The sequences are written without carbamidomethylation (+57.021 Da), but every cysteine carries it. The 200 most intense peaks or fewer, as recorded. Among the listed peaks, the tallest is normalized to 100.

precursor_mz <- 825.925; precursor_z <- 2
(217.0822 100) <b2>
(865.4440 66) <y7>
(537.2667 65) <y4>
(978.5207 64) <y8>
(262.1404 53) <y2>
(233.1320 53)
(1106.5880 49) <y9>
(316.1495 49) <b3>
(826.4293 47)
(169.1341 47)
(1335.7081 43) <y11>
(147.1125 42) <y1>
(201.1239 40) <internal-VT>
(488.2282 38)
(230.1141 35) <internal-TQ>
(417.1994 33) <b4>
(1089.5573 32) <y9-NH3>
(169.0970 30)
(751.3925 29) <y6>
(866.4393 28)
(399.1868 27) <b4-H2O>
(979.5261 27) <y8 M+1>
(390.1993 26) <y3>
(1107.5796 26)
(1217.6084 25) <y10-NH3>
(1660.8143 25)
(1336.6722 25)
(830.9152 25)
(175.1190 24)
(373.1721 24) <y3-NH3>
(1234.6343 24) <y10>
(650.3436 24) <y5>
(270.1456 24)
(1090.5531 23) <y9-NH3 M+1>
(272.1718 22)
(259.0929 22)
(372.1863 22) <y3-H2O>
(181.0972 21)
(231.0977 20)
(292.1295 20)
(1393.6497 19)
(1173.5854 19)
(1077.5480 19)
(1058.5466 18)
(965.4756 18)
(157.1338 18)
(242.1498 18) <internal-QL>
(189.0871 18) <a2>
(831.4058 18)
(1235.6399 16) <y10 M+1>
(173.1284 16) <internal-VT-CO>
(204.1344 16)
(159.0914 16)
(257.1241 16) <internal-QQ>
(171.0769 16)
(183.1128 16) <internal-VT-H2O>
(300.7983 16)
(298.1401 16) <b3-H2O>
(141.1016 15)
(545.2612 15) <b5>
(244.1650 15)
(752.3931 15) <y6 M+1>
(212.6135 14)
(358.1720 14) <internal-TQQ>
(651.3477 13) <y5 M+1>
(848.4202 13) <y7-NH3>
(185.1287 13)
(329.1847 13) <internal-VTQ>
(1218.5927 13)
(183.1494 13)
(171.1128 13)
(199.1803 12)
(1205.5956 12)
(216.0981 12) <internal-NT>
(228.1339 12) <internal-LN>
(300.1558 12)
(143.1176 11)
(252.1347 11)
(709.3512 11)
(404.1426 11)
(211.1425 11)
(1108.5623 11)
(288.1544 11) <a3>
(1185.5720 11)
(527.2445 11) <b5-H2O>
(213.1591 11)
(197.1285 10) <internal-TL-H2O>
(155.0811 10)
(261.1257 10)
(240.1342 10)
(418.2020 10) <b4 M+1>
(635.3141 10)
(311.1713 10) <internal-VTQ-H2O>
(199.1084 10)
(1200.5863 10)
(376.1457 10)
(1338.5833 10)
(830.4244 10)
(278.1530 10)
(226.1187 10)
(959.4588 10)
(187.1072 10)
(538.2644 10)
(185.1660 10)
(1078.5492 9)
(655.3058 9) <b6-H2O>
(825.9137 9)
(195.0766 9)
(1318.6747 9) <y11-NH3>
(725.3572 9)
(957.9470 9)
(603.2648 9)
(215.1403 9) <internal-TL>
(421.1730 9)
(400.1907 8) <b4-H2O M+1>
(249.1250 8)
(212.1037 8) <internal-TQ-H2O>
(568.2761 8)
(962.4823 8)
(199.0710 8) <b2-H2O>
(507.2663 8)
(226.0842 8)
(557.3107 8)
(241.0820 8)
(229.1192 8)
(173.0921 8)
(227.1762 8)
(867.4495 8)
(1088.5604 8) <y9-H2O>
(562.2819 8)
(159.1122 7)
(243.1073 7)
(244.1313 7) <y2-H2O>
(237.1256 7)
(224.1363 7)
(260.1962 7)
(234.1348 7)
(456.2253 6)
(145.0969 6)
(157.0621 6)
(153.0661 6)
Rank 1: TDVTQQLNTLFQDK 99%
Intensity explained: 50%
Bonds covered: 12 of 13
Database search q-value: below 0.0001
Taxon: Rattus norvegicus
Precursor neutral mass: 1649.835 Da

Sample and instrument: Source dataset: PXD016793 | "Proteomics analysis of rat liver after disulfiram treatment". The sample derives from Rattus norvegicus. Experimental condition: strain: Sprague-Dawley; material: liver; treatment: disulfiram; dose: 100 mg/kg body weight; medium: standard diet; time: 12 weeks. The proteins underwent trypsin digestion. Acquisition details: instrument Q Exactive, fragmentation HCD.